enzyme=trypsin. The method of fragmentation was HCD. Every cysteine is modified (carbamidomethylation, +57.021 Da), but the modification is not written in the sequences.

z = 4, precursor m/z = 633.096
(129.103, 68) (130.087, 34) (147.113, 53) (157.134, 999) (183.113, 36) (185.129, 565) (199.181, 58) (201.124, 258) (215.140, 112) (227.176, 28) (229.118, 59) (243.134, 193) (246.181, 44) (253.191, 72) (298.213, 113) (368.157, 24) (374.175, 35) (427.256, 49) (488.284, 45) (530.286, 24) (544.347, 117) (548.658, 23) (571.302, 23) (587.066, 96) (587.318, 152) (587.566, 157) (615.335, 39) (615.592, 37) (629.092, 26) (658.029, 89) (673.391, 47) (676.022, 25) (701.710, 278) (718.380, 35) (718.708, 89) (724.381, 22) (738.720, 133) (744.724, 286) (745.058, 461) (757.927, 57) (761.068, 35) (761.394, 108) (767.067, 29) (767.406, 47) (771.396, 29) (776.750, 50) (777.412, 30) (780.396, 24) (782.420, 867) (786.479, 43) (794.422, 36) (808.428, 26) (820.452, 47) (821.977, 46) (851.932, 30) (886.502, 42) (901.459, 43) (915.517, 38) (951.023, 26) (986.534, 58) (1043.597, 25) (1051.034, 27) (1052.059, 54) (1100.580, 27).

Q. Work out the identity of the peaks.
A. y1 at 147.113, y2 at 246.181, y5 at 544.347, y6 at 673.391, y7 at 786.479, y8 at 915.517, y13(2+) at 757.927, y14(2+) at 821.977, y15(2+) at 886.502, y16(2+) at 951.023, y17(2+) at 986.534, y17(3+) at 658.029, y18(2+) at 1052.059, y18(3+) at 701.710, y19(3+) at 744.724, y20(3+) at 782.420, y20(4+) at 587.066, y21(4+) at 615.335, b2 at 185.129, b3 at 298.213, b4 at 427.256, y1-18 at 129.103, y1-17 at 130.087, a2 at 157.134, int(TV-18) at 183.113, int(LL-28) at 199.181, int(TV) at 201.124, int(LE-28) at 215.140, int(LL) at 227.176, int(LE) at 243.134, int(LEM) at 374.175, y20(4+)+i at 587.318, y20(4+)+2i at 587.566, y19(3+)+i at 745.058

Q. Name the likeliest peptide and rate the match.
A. ALLEMAEEKTVRDKELEGLQVK
Conf.: 0.99
Competing matches: none